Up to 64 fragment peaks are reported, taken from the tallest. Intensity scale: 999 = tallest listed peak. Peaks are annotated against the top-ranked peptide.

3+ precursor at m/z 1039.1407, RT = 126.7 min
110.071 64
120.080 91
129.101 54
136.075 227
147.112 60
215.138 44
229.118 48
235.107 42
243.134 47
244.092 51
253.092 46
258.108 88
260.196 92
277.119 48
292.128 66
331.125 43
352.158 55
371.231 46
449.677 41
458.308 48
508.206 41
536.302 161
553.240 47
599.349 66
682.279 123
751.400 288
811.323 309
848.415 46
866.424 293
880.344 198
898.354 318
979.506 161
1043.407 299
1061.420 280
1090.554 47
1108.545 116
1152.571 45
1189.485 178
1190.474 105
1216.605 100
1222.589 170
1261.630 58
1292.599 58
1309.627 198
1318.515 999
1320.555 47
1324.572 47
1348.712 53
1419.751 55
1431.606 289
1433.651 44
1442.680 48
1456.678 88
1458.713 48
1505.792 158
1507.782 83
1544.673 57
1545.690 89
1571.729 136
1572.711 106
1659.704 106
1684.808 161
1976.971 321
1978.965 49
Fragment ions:
ion	m/z
y1	147.112
y2	260.196
y4	536.302
y6	751.400
y7	866.424
y8	979.506
y9	1108.545
y10	1222.589
y11	1309.627
y12	1456.678
y13	1571.729
y14	1684.808
b2	253.092
b3	352.158
b5	553.240
b5++	277.119
b6	682.279
b7	811.323
b8	898.354
b8++	449.677
b9	1061.420
b10	1189.485
b11	1318.515
b12	1431.606
b13	1544.673
b14	1659.704
y1-H2O	129.101
y3-H2O	371.231
y7-H2O	848.415
y9-H2O	1090.554
y11-NH3	1292.599
b8-H2O	880.344
b9-H2O	1043.407
int EL-CO	215.138
int LD	229.118
int FS	235.107
int EL	243.134
int NE	244.092
int QE	258.108
int YQ	292.128
int SNE	331.125
int ESYQ	508.206
imm(H)	110.071
imm(F)	120.080
imm(Y)	136.075
Rank 1: HDVSNEESYQELLDFSNELDSQFELK (prob. 99%)
Modified residues: none | Chemical formula: C135H199N33O52 | Theoretical neutral mass: 3114.3942 Da | Precursor error: +2.0 ppm | Share of listed intensity explained: 80%

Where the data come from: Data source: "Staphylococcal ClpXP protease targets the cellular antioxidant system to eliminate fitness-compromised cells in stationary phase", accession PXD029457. The biological source of the sample is Staphylococcus aureus. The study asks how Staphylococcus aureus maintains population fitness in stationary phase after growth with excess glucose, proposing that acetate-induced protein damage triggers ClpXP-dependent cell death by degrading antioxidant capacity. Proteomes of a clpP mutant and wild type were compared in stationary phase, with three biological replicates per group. Peptides were produced with trypsin as the protease. Data were collected on Orbitrap Fusion Lumos.